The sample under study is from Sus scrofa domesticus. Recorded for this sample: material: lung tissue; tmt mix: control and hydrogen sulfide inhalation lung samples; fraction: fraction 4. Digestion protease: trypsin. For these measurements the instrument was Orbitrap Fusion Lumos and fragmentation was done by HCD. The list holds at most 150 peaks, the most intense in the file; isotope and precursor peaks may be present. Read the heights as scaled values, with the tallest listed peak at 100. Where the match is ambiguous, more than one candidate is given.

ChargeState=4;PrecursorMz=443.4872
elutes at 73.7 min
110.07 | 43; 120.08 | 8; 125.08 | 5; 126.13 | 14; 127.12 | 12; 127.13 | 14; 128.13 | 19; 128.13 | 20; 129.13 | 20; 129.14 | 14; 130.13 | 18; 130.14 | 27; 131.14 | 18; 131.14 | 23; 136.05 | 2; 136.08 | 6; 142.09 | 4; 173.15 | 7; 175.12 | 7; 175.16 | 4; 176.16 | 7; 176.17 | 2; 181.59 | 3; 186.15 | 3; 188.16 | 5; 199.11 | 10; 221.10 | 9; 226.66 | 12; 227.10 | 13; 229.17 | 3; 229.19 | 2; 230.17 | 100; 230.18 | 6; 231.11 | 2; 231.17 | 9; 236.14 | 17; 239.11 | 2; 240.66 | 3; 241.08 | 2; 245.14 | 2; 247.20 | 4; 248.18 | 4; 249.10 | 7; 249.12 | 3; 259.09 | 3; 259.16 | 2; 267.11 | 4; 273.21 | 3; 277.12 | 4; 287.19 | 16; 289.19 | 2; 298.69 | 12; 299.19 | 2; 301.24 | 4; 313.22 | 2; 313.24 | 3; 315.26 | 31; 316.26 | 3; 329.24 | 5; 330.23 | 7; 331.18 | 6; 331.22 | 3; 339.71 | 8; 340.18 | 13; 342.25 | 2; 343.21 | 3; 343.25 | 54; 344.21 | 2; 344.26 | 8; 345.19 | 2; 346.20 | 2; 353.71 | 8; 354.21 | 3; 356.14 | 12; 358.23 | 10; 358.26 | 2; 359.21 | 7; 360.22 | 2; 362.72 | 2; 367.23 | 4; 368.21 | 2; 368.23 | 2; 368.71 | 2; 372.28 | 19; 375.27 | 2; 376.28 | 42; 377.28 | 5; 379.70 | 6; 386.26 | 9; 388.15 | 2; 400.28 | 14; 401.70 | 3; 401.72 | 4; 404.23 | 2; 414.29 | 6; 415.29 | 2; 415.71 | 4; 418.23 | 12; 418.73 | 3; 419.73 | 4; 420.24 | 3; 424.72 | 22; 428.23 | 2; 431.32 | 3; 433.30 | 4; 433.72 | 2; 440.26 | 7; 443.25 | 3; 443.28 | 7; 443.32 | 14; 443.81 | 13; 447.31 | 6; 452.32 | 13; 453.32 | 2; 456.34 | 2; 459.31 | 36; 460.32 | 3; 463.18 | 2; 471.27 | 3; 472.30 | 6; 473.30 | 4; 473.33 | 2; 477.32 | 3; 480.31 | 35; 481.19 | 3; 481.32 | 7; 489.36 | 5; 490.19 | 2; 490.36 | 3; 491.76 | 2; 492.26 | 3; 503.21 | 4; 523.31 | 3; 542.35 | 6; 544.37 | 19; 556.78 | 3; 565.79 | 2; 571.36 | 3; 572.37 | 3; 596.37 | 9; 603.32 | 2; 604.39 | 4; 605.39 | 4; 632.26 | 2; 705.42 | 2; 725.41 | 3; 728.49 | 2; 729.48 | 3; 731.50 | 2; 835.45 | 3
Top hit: [TMT6plex]-LHPEEFEHM[Oxidation]K[TMT6plex], near certain, 99%
Cleavage: one end was not made by the enzyme | Order taken from the database: E7-H8
Assignments: 376.28 y1, 523.31 y2, 343.25 b1, 480.31 b2, 240.66 b2 2+, 289.19 b3 2+, 353.71 b4 2+, 835.45 b5, 418.23 b5 2+, 491.76 b6 2+, 358.26 y1-H2O, 459.31 y2-CH4SO, 596.37 y3-CH4SO, 725.41 y4-CH4SO, 315.26 a1, 452.32 a2, 356.14 internal-PEE, 503.21 internal-PEEF, 632.26 internal-PEEFE, 110.07 immonium H, 120.08 immonium F, 230.17 intact tag, 126.13 reporter, 127.12 reporter, 127.13 reporter, 128.13 reporter, 128.13 reporter, 129.13 reporter, 129.14 reporter, 130.13 reporter, 130.14 reporter, 131.14 reporter, 131.14 reporter, 231.17 intact tag 13C, 316.26 a1 13C, 344.26 b1 13C, 354.21 b4 2+ 13C, 377.28 y1 13C, 418.73 b5 2+ 13C, 453.32 a2 13C, 460.32 y2-CH4SO 13C, 481.32 b2 13C